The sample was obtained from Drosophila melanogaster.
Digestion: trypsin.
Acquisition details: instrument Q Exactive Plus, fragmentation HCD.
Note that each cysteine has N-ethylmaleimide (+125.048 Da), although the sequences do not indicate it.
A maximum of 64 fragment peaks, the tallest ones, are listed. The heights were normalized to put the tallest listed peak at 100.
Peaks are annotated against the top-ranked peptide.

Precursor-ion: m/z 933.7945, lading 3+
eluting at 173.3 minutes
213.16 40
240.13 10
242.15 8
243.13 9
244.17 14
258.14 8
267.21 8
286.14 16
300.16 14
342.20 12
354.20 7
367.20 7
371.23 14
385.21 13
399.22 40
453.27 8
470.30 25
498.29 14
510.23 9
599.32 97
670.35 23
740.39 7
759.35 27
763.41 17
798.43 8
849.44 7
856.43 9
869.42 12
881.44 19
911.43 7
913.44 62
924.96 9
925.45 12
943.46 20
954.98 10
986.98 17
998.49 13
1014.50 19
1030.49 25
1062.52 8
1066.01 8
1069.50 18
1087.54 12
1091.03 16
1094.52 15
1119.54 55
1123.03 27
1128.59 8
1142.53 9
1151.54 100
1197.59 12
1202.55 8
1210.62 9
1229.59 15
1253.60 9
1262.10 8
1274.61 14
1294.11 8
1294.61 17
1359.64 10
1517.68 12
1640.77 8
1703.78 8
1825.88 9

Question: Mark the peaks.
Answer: 213.16 [b2] | 243.13 [LE internal] | 286.14 [EGV internal] | 300.16 [LEG internal] | 342.20 [b3] | 367.20 [APPT internal] | 371.23 [a4] | 399.22 [b4] | 470.30 [a5] | 498.29 [b5] | 599.32 [y5] | 670.35 [y6] | 740.39 [b9] | 856.43 [y7] | 881.44 [y16-CH4SO²⁺] | 913.44 [y16²⁺] | 925.45 [y8-H2O] | 943.46 [y8] | 954.98 [y17-CH4SO²⁺] | 986.98 [y17²⁺] | 998.49 [y18-CH4SO²⁺] | 1014.50 [y9] | 1030.49 [y18²⁺] | 1062.52 [y20-CH4SO²⁺] | 1066.01 [y19²⁺] | 1091.03 [y21-CH4SO²⁺] | 1094.52 [y20²⁺] | 1119.54 [y22-CH4SO²⁺] | 1123.03 [y21²⁺] | 1142.53 [y22-H2O²⁺] | 1151.54 [y22²⁺] | 1197.59 [y24-CH4SO²⁺] | 1210.62 [y11-CH4SO] | 1229.59 [y24²⁺] | 1262.10 [y25-CH4SO²⁺] | 1274.61 [y11] | 1294.11 [y25²⁺] | 1294.61 [y25²⁺ M+1] | 1825.88 [y16]

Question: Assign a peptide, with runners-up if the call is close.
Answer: VLEGVGGGASFPAM[+15.9949]HVM[+15.9949]IASWAPPTER (0.99)

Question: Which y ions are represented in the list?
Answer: y5, y6, y7, y8, y9, y11, y16, y17, y18, y19, y20, y21, y22, y24 and y25.

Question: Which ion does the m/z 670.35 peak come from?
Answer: It is y6 at m/z 670.35: the last 6 residues (APPTER), charge 1+.